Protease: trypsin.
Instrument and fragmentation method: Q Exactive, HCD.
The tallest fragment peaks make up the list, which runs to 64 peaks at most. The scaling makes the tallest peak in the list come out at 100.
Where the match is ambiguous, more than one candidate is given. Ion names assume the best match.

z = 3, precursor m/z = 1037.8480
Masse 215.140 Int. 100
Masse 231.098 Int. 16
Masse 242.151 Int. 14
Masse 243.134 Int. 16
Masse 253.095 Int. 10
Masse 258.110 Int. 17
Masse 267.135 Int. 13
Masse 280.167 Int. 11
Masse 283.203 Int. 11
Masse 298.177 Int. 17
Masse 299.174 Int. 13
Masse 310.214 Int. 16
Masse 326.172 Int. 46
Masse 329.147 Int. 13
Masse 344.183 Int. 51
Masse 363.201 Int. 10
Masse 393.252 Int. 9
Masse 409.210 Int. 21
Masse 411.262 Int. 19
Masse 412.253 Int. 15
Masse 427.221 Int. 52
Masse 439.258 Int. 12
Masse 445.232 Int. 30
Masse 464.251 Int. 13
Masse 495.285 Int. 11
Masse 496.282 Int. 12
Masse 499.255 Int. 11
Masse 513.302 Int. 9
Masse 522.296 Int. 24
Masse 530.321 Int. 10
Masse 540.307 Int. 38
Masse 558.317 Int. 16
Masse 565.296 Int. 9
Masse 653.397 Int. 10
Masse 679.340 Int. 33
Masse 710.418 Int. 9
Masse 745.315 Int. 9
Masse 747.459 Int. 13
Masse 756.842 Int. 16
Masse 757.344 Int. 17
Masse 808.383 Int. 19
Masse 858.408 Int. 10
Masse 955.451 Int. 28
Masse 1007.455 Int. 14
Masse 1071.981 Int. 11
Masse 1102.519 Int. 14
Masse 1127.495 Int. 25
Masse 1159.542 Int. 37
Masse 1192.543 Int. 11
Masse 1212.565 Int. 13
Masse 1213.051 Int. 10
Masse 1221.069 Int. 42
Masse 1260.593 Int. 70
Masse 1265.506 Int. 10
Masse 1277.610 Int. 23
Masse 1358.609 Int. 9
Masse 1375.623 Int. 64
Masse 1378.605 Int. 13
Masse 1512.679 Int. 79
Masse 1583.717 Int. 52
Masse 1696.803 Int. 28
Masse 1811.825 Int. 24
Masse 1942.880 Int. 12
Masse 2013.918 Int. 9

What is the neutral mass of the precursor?
Taking the proton mass 1.00728 off the m/z and then multiplying by 3 gives 3110.522 Da.

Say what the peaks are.
363.201 is y3 | 464.251 is y4 | 565.296 is y5 | 679.340 is y6 | 808.383 is y7 | 955.451 is y8 | 1102.519 is y9 | 1159.542 is y10 | 1260.593 is y11 | 1375.623 is y12 | 1512.679 is y13 | 756.842 is y13²⁺ | 1583.717 is y14 | 1696.803 is y15 | 1811.825 is y16 | 1942.880 is y17 | 2013.918 is y18 | 1007.455 is y18²⁺ | 1071.981 is y19²⁺ | 1192.543 is y21²⁺ | 1221.069 is y22²⁺ | 1277.610 is y23²⁺ | 215.140 is b2 | 344.183 is b3 | 445.232 is b4 | 558.317 is b5 | 1127.495 is y20-NH3²⁺ | 326.172 is b3-H2O | 427.221 is b4-H2O | 540.307 is b5-H2O | 653.397 is b6-H2O | 710.418 is b7-H2O | 530.321 is a5 | 231.098 is int ET | 242.151 is int LQ | 243.134 is int LE | 253.095 is int HD | 258.110 is int QE | 299.174 is int GLQ | 329.147 is int QEA | 757.344 is y13²⁺ isotope

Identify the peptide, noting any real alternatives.
TLETLLGLQEAMDLAHDTGFFENTTTSR
Confidence: very likely, 90%

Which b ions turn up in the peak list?
b2, b3, b4 and b5.

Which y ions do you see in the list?
y3, y4, y5, y6, y7, y8, y9, y10, y11, y12, y13, y14, y15, y16, y17, y18, y19, y21, y22 and y23.